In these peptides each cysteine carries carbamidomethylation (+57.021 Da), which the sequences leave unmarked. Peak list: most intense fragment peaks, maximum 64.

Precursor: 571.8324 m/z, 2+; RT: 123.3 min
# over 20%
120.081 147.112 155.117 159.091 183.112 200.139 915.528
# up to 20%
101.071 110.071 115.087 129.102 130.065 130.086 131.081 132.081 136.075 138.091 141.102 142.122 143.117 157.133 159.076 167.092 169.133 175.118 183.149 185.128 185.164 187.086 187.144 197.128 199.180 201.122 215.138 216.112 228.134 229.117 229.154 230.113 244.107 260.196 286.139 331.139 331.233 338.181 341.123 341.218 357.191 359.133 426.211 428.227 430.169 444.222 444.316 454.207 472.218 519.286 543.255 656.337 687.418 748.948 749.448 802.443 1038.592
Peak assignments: a2 (200.139), y8 (915.528), immonium W (159.091), y1 (147.112), b2 (228.134), y7 (802.443), y1-18 (129.102), GW internal (244.107), DGW internal (359.133), y1-17 (130.086), y2 (260.196), y3 (331.233), y6 (687.418), IA-28 internal (157.133), LDGW internal (472.218), LD internal (229.117), GW-28 internal (216.112), LD-28 internal (201.122), IA internal (185.128), y4 (444.316), LDG internal (286.139), b3 (341.218), GWI internal (357.191), GWIA internal (428.227)
What it could be:
1. NILDGWIALK 99%
Monoisotopic mass: 1141.6495 Da | Mass error: +0.6 ppm | Share of listed intensity explained: 60% | Backbone bonds with an ion: 7 of 9 | Protein match: BMA-PCP-5 (bma-pcp-5, A0A0K0JST5) | Residues: 234-243 | Taxon: Brugia malayi | Precursor neutral mass: 1141.650 Da | Order taken from the database: N1-I2, G5-W6

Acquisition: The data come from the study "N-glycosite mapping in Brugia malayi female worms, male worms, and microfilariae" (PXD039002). The sample derives from Brugia malayi. Sample details: material: microfilariae; time: microfilariae; treatment: PNGase F deglycosylation in 18O water; extract: total tryptic peptides (no enrichment). Digestion enzyme: trypsin. Spectra were acquired by HCD fragmentation; the instrument was Q Exactive.